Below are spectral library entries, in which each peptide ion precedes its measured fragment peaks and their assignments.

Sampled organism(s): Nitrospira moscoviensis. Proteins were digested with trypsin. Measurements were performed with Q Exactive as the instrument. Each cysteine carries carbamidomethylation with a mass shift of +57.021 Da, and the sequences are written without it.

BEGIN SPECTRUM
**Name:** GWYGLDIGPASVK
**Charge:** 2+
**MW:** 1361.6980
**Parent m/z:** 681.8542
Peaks
	96.9469(115)
	101.0716(114)
	104.0530(102)
	110.0710(407)
	115.0862(131)
	117.5822(106)
	120.0803(476)
	129.1020(367) y1-H2O+
	130.0646(490)
	130.0857(124) y1-NH3+
	132.0801(521)
	136.0751(1000) Y immonium
	143.1181(163)
	144.0835(102)
	147.1121(323) y1+
	159.0909(564) W immonium
	167.0549(165)
	175.1185(317)
	183.1122(159)
	187.0861(259)
	187.1078(111) SV internal
	209.0401(105)
	214.1170(258)
	216.1115(609) a2+
	221.0903(189) YG internal
	225.0414(234)
	239.0934(259)
	244.1066(900) b2+
	261.1274(105)
	301.0244(108)
	333.2120(210) y3+
	377.1815(113)
	416.0135(166)
	501.2990(333) y5+
	558.3225(709) y6+
	590.2469(122)
	671.4005(271) y7+
	786.4208(254) y8+
	956.5193(360)
	1119.5770(180)
END SPECTRUM
Est. probability: 99%

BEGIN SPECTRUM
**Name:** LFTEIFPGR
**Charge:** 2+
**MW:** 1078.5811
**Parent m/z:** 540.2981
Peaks
	84.0447(43) E-H2O immonium
	84.0810(323)
	86.0966(417) L/I immonium
	96.9457(40)
	102.0550(52) E immonium
	104.0528(85)
	110.0710(197)
	115.0864(63)
	120.0804(1000) F immonium
	129.1017(318)
	130.0856(93)
	136.0750(92)
	141.1374(40)
	147.1122(134)
	169.1330(57)
	175.1184(55) y1+
	209.1023(88)
	218.1488(43)
	231.0967(59) TE internal
	231.1231(53)
	233.1288(94)
	233.1636(287) a2+
	261.1587(93) b2+
	275.1708(41)
	299.0603(45)
	300.0604(48)
	301.0596(107)
	312.1657(57) y3-NH3+
	329.1889(102) y3+
	334.1394(42)
	346.2066(146)
	357.1924(62)
	374.1554(89)
	461.2311(60)
	474.2509(45)
	476.2606(146) y4+
	589.3470(109) y5+
	608.2980(86)
	718.3784(74) y6+
	819.4315(179) y7+
END SPECTRUM
Est. probability: 99%

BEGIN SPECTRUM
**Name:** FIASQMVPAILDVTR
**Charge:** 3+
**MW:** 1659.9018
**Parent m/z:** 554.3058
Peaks
	120.0803(1000) F immonium
	129.1018(590)
	130.0642(160)
	136.0752(322)
	141.1010(160)
	147.1118(121)
	159.0907(138)
	165.0529(93)
	167.0543(94)
	169.0956(280)
	173.1270(175)
	175.1185(394) y1+
	185.1634(105)
	199.1799(129)
	201.1220(214)
	216.0971(94)
	233.1632(274) a2+
	239.0941(204)
	241.0910(107)
	242.1850(118)
	250.1179(170)
	260.1959(242)
	261.1582(189) b2+
	284.1588(115)
	287.1332(108) ASQ internal
	288.1315(121)
	294.1794(214)
	361.2203(144)
	375.2335(217) y3+
	432.2545(303)
	441.2477(105)
	490.2608(264) y4+
	531.3216(312)
	603.3453(251) y5+
	644.4053(301)
	716.4293(153) y6+
	743.4815(118)
	787.4636(203) y7+
	884.5143(578) y8+
	908.5132(89)
END SPECTRUM
Est. probability: 99%

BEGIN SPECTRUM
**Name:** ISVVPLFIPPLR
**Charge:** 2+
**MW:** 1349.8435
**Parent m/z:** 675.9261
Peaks
	101.0709(74)
	104.0528(115)
	110.0709(329)
	115.0869(61)
	120.0804(385) F immonium
	129.1018(146)
	130.0649(155)
	136.0754(234)
	147.1124(147)
	153.5723(68)
	159.0907(113)
	171.1480(100)
	173.1275(137) a2+
	175.1179(270) y1+
	183.1126(82) b2-H2O+
	183.1485(304) PL-CO internal
	201.1218(276) b2+
	209.0334(66)
	211.1434(255) PL internal
	217.1348(63)
	237.1581(64)
	280.1661(67)
	282.1795(680) b3-H2O+
	300.1897(205) b3+
	358.2120(233) PLF internal
	371.2627(81)
	422.2708(91)
	465.2778(182) y4-NH3+
	476.7949(68) y8++
	482.3060(463) y4+
	595.3867(112) y5+
	699.3770(79)
	742.4517(221) y6+
	743.4445(68)
	852.4607(79)
	952.4213(61)
	952.5939(1000) y8+
	954.5830(98)
	1051.6584(67) y9+
	1052.6434(74)
END SPECTRUM
Est. probability: 99%